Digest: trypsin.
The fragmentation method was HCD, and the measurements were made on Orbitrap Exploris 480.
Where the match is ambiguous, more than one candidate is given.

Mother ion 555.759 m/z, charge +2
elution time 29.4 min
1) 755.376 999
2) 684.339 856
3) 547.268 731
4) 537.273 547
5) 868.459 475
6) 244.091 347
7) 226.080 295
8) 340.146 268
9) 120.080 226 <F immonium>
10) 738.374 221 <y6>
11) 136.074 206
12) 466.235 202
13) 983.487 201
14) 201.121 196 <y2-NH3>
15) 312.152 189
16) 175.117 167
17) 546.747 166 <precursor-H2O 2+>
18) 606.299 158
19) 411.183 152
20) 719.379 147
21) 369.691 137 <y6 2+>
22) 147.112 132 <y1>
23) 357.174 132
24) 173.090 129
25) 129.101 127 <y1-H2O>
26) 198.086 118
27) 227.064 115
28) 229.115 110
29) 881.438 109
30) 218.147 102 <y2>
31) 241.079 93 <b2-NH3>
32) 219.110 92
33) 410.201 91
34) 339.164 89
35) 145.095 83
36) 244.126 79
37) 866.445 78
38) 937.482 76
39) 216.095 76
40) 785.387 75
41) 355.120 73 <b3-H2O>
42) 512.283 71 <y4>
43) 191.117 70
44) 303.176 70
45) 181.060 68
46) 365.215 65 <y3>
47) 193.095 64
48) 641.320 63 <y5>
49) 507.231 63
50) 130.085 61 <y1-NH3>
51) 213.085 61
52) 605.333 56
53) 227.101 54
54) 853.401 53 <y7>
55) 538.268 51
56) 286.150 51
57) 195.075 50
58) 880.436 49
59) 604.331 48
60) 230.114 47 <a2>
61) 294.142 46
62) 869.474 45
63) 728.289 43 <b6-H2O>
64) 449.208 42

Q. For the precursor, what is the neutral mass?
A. The neutral mass is 1109.503 Da, from (m/z − 1.00728) × 2.

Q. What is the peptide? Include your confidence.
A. QEDPEFFAK
Reliability: confident
Probably mixed in: QDIAFAYQR (2+), giving y1 175.117, b2 244.091, y2 303.176, b3 357.174, y3 466.235, y4 537.273, y5 684.339, y6 755.376, y7 868.459, y8 983.487